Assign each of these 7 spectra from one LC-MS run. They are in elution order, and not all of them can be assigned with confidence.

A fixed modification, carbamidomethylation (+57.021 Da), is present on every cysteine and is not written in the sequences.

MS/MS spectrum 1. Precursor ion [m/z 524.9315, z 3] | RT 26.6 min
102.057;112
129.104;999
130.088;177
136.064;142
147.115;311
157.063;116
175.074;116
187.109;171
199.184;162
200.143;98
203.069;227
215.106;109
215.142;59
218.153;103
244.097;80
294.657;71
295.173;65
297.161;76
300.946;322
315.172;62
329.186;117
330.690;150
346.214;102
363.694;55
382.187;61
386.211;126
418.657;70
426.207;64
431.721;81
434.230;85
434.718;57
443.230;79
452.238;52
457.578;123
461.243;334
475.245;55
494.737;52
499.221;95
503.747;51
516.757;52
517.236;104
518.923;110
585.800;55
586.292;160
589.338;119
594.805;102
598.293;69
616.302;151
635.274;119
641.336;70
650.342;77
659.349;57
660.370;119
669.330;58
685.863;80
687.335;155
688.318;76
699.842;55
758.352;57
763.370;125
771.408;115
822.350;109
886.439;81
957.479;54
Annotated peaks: y1 +K 147.115; y2 +A 218.153; y3 +Q 346.214; y4 +D 461.243; y5 +K 589.338; y5^2 295.173; y6 +A 660.370; y6^2 330.690; y8 +N(-nh3)E 886.439; y9 +A 957.479; y11^2 +DV 586.292; y12^2 +K 650.342; y13^2 +A 685.863; y13^3 457.578; b2 +SD 203.069; b5 +AKD 517.236; b6 +V 616.302; b7 +A 687.335; y1-H2O 129.104; y1-NH3 130.088; y2-H2O 200.143; y3-NH3 329.186; y4-H2O 443.230; y7-H2O 771.408; y7-H2O^2 386.211; y8-H2O^2 434.718; y12-H2O^2 641.336; b5-H2O 499.221; b6-H2O 598.293; b7-H2O 669.330; a2 175.074; a7 659.349; parent-H2O^3 518.923; internal-DV-CO 187.109; internal-DV 215.106; internal-DQ 244.097; internal-DAK 315.172; internal-N(-nh3)EAK 426.207; immonium E 102.057
Match: SDAKDVAN(-nh3)EAKDQAK (confidence 75%); alternatively something else (confidence 25%)

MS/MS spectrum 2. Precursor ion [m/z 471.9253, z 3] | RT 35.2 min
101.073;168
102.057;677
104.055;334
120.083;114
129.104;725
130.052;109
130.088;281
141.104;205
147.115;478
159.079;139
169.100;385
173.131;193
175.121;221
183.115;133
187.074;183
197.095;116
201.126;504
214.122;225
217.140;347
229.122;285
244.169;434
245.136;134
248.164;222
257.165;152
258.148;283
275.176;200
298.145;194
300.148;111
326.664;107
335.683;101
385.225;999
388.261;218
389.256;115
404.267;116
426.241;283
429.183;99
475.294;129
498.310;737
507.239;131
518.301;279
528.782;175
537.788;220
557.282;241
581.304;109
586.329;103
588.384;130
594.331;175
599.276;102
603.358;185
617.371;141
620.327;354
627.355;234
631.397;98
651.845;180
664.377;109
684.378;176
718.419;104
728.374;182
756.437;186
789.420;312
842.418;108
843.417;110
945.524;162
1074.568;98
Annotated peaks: y1 +K 147.115; y2 +Q 275.176; y3 +I 388.261; y5 +SL 588.384; y7 +GE(-h2o) 756.437; b4 426.241; b5 +M 557.282; y1-H2O 129.104; y1-NH3 130.088; y2-H2O 257.165; y2-NH3 258.148; immonium Q 101.073; immonium E 102.057; immonium M 104.055
Match: KPAEMTGE(-h2o)SLIQK (confidence 30%); alternatively KPAEMT(-h2o)GESLIQK (confidence 5%); alternatively something else (confidence 65%)

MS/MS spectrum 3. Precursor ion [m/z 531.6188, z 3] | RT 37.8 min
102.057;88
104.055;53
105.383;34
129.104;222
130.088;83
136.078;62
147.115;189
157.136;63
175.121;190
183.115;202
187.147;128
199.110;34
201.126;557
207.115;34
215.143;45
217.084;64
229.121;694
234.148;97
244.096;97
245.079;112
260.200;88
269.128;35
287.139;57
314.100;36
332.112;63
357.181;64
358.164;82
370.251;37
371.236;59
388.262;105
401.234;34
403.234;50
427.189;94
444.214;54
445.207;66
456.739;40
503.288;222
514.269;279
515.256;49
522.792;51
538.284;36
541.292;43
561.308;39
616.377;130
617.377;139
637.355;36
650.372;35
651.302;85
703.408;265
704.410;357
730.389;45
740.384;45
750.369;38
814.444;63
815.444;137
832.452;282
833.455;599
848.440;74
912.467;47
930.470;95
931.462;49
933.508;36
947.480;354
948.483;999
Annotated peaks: y1 +K 147.115; y2 +S 234.148; y6 651.302; y7 +V 750.369; y13^2 740.384; y1-H2O 129.104; y1-NH3 130.088; y4-H2O 445.207; immonium E 102.057
Match: IPEKFEVVTSNN(deam)SK (confidence 25%); alternatively IPEKFEVVTSN(deam)NSK (confidence 20%); alternatively something else (confidence 55%)

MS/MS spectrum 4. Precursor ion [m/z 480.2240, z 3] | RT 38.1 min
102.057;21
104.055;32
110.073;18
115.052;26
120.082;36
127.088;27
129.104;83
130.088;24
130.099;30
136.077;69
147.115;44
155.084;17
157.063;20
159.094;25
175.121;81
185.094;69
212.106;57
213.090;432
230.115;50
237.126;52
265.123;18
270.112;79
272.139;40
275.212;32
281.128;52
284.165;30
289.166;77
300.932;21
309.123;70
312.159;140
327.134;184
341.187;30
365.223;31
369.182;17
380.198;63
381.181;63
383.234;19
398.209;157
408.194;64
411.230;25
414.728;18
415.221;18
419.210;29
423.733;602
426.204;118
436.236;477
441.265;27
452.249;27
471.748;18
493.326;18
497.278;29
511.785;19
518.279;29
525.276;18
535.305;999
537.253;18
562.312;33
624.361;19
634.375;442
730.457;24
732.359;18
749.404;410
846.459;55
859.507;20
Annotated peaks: y1 +K 147.115; y2 +K 275.212; y5 +MAF 624.361; y9^2 537.253; y1-NH3 130.088; immonium M 104.055; immonium F 120.082; immonium Y 136.077
Match: NSYTGCMMAFKK selected as M+1 (confidence 30%); alternatively something else (confidence 70%)

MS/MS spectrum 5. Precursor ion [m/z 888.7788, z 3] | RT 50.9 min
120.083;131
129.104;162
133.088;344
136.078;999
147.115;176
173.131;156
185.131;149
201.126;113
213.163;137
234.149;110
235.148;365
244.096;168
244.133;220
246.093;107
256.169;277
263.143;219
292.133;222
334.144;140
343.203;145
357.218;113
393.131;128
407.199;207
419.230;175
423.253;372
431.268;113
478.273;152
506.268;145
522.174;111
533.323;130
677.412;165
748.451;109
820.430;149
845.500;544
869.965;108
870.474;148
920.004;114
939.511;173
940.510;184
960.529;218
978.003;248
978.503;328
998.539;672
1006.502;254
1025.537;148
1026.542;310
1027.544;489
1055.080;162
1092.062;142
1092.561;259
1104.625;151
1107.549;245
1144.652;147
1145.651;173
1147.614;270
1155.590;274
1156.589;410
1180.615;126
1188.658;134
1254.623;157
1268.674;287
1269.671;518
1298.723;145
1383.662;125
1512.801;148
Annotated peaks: y15^2 820.430; y16^2 +V 869.965; y18^2 +TD 978.003; y19^2 +V 1027.544; y20^2 +E 1092.062; b3-H2O 334.144; immonium Y 136.078; y16^2 iso1 870.474; y18^2 iso1 978.503; y20^2 iso1 1092.561
Match: STYQEVTDVGTLVTHSANQVGHYR selected as M+2 (confidence 35%); alternatively STYQ(deam)EVTDVGTLVTHSANQVGHYR selected as M+1 (confidence 25%); alternatively something else (confidence 40%)

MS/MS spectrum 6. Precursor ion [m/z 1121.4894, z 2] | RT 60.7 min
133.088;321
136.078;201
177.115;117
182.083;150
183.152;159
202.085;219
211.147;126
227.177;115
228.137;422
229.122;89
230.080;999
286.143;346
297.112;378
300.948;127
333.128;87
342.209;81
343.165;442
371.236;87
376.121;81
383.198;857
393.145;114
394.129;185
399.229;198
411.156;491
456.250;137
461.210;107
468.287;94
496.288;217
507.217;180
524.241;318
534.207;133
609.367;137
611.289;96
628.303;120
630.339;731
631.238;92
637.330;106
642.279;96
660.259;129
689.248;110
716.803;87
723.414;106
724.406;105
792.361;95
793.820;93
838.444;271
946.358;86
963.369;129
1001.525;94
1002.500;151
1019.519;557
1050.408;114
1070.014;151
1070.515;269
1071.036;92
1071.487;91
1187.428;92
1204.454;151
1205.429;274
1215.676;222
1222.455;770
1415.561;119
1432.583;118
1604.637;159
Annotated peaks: y1 +Y 182.083; y2 +D 297.112; y3 +N 411.156; y4 +L 524.241; y5 +I 637.330; y9 1019.519; b4 333.128; b6 +SN 534.207; b12 963.369; b13 +S 1050.408; b15 +GD 1222.455; b17 +PL 1432.583; b19 +GD 1604.637; y3-H2O 393.145; y3-NH3 394.129; y4-NH3 507.217; y7-NH3 792.361; y9-NH3 1002.500; b15-H2O 1204.454; b15-NH3 1205.429; b17-NH3 1415.561; internal-GGS 202.085; internal-LGD 286.143; internal-DIL 342.209; internal-LND 343.165; internal-GDPL 383.198; internal-LGDI 399.229; internal-DILN 456.250; internal-PLGDIL 609.367; immonium Y 136.078
Match: MGGSSNGGGGSNSGDPLGDILNDY selected as M+1 (confidence 90%)
Chemical formula: C89H137N27O39S; Calculated mass: 2239.9288 Da

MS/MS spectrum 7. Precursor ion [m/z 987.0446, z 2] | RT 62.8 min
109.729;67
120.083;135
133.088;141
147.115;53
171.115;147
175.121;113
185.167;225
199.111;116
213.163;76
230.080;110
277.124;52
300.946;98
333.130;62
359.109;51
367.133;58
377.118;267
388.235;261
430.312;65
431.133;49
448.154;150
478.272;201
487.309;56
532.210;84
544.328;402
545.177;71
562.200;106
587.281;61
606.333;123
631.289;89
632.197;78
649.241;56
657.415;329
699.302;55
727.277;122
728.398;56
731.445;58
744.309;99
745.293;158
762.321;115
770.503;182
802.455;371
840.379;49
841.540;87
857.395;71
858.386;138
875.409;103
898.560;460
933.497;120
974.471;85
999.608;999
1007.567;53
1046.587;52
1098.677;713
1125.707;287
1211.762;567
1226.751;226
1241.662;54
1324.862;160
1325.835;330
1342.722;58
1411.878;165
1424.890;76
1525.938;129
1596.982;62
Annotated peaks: y1 +R 175.121; y3 +NV 388.235; y4 +V 487.309; y5 +G 544.328; y6 +L 657.415; y7 +I 770.503; y8 +A 841.540; y9 +G 898.560; y10 +T 999.608; y11 +V 1098.677; y12 +L 1211.762; y13 +L 1324.862; y14 +S 1411.878; y15 +N 1525.938; y16 +A 1596.982; b2 +NN(deam) 230.080; b3 +M(ox) 377.118; b4 +A 448.154; b5 +N 562.200; b6 +S 649.241; b7 +L 762.321; b8 +L 875.409; b9 +V 974.471; b3-H2O 359.109; b4-NH3 431.133; b5-NH3 545.177; b7-H2O 744.309; b7-NH3 745.293; b8-H2O 857.395; b8-NH3 858.386; internal-LG 171.115; internal-LV-CO 185.167; internal-LV 213.163; internal-M(ox)AN 333.130
Match: NN(deam)M(ox)ANSLLVTGAILGVNVR (confidence 85%); alternatively N(deam)NM(ox)ANSLLVTGAILGVNVR (confidence 15%)
Chemical formula: C83H145N25O28S; Calculated mass: 1972.0412 Da

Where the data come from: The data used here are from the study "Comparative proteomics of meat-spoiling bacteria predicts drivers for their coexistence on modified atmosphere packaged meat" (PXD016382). Conditions of this sample: material: bacterial cells; medium: meat simulation medium; time: exponential growth phase. For digestion, trypsin was used. The peptide ions were fragmented by HCD; the mass spectrometer was Q Exactive HF-X.